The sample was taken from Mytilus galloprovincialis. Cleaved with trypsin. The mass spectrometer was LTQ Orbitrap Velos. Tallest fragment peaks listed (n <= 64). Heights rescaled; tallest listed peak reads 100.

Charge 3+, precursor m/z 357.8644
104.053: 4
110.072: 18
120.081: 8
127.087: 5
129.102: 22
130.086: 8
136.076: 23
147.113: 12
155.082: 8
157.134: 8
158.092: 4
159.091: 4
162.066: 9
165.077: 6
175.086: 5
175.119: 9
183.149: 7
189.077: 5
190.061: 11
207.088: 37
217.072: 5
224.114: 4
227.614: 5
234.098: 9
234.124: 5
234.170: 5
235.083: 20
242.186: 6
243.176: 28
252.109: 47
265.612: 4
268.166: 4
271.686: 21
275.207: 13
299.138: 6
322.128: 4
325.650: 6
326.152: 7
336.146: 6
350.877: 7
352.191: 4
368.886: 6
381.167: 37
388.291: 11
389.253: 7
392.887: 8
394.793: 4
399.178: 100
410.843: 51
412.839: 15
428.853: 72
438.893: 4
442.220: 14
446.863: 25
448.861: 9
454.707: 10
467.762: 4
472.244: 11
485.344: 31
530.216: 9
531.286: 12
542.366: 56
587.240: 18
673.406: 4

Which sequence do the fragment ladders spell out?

Precursor: m/z 357.8644; charge: 3+; neutral mass: 1070.571 Da.

y ions read from the C-terminal end; the starting point is water plus a proton (19.018):
y1 147.113: +128.095 = K
y2 275.207: +128.094 = K
y3 388.291: +113.084 = L/I
y4 485.344: +97.053 = P
y5 542.366: +57.022 = G
y6 673.406: +131.040 = M
The last y ion falls 398.17 short of MH+, which corresponds to a gap of unknown composition

b series read N-terminus first; origin at a proton (1.007):
b2 252.109: +251.102 = a mass that would fit H + N
b3 399.178: +147.069 = F
b4 530.216: +131.038 = M
b5 587.240: +57.024 = G

From these steps alone: <gap 251.102>FMGPLKK. L stands for leucine or isoleucine, which have the same mass.

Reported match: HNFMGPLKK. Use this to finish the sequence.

Gap 251.102 -> HN (251.102)
Its calculated mass is 1070.570 Da, and the precursor gives 1070.571.

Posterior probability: 99%
Fragment assignments: 399.178 is b3, 542.366 is y5, 252.109 is b2, 381.167 is b3-H2O, 485.344 is y4, 243.176 is y4++, 129.102 is y1-H2O, 271.686 is y5++, 235.083 is b2-NH3, 587.240 is b5, 110.072 is Imm-H, 275.207 is y2, 147.113 is y1, 388.291 is y3, 530.216 is b4, 234.098 is b2-H2O, 120.081 is Imm-F, 130.086 is y1-NH3, 155.082 is internal GP, 242.186 is internal LK, 127.087 is internal GP-CO, 265.612 is b4++, 268.166 is internal GPL, 467.762 is y8++, 224.114 is a2, 673.406 is y6, 104.053 is Imm-M, 352.191 is parent-NH3+++